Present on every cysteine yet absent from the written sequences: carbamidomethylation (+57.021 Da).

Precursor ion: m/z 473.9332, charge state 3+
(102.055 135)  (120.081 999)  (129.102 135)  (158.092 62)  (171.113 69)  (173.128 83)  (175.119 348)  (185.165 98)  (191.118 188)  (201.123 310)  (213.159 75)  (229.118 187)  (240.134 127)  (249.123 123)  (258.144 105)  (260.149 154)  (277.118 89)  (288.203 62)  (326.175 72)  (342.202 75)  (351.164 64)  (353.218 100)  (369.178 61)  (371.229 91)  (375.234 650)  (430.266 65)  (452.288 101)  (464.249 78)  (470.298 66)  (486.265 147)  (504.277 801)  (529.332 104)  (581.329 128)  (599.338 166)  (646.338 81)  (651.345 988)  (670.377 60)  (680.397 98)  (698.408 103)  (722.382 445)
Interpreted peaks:
a1 102.055
imm F 120.081
y1-NH3 158.092
internal VA 171.113
internal SL-CO 173.128
y1 175.119
internal LV-CO 185.165
internal SL 201.123
internal LV 213.159
internal VE 229.118
b2-H2O 240.134
internal FE-CO 249.123
b2 258.144
internal FE 277.118
y2 288.203
y5 2+ 326.175
internal LVE 342.202
b3-H2O 353.218
b3 371.229
y3 375.234
b4-H2O 452.288
b4 470.298
y4-H2O 486.265
y4 504.277
b5-H2O 581.329
b5 599.338
y5 651.345
b6-H2O 680.397
b6 698.408
y6 722.382
Possible peptides:
- EKLVEVAFESLR 0.99
PTMs: none
Molecular formula: C64H106N16O20
Monoisotopic mass: 1418.7769 Da
Error: +0.6 ppm
Intensity explained: 87%
Organism: Homo sapiens
Neutral mass: 1418.778 Da
Order taken from the database: E1-K2

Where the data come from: Source organism: Homo sapiens. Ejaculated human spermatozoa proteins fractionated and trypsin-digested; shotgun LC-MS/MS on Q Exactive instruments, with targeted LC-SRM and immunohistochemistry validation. The sample: material: ejaculated spermatozoa. Protease used: trypsin. Ion dissociation was performed by HCD.